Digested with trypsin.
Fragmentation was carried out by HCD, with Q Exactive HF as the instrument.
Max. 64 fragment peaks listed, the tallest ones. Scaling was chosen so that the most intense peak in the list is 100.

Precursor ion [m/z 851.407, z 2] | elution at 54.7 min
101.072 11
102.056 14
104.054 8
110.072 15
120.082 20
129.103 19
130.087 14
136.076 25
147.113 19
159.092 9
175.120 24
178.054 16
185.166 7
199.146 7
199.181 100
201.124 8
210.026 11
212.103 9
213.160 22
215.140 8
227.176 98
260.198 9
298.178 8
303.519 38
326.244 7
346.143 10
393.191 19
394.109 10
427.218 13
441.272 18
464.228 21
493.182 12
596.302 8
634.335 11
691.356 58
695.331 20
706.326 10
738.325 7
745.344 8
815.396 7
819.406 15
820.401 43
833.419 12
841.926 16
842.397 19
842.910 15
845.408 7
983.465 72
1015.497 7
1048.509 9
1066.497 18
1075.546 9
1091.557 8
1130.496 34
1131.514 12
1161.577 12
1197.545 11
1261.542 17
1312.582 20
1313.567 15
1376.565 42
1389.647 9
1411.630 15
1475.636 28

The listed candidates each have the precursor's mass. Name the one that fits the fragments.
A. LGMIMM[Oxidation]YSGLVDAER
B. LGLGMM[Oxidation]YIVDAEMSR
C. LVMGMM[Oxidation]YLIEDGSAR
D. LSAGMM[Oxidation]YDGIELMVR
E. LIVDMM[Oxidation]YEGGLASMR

The answer is LIVDMM[Oxidation]YEGGLASMR, option E. Matched b and y fragment ions: 1 for A, 2 for B, 3 for C, 2 for D and 15 for E.

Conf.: firm, 99%
Matched peaks: Imm-E = 102.056; Imm-M = 104.054; Imm-Y = 136.076; y1 = 175.120; int. IV-CO = 185.166; a2 = 199.181; int. IV = 213.160; b2 = 227.176; b3 = 326.244; int. VDM = 346.143; y3 = 393.191; int. DMM[Oxidation] = 394.109; b4 = 441.272; y4 = 464.228; int. VDMM[Oxidation] = 493.182; y6 = 634.335; y7 = 691.356; y13-CH4SO++ = 706.326; y13++ = 738.325; precursor-CH4SO++ = 819.406; y8 = 820.401; precursor-H2O++ = 842.397; y9 = 983.465; y10-CH4SO = 1066.497; y10 = 1130.496; y11-CH4SO = 1197.545; y11 = 1261.542; y12 = 1376.565; y13-CH4SO = 1411.630; y13 = 1475.636